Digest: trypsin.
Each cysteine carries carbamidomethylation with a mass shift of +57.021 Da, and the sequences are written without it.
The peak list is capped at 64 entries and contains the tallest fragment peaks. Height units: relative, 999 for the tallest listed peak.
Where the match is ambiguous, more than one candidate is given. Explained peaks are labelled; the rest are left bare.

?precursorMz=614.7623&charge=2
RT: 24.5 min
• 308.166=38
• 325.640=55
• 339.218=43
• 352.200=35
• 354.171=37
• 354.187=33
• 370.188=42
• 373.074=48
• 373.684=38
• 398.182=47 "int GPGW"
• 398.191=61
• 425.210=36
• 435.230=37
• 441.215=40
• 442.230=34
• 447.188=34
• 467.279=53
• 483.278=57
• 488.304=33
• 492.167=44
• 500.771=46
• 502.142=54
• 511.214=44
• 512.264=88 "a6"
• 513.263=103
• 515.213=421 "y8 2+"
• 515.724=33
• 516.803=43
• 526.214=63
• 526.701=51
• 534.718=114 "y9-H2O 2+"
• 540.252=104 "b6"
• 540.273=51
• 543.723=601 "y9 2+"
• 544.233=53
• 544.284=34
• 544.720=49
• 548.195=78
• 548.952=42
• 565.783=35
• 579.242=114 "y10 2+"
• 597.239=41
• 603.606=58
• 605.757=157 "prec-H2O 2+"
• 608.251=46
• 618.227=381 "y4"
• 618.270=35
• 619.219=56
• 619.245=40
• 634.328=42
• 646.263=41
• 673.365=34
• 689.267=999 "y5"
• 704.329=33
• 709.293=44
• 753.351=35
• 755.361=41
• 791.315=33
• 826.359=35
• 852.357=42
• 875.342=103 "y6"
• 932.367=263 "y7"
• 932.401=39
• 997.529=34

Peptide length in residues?
Length: 11 residues.

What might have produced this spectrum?
AAGPGWAAY[+79.9663]ER
Confidence: 99%

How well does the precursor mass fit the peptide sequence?
Calc. m/z 614.7610, error +2.2 ppm.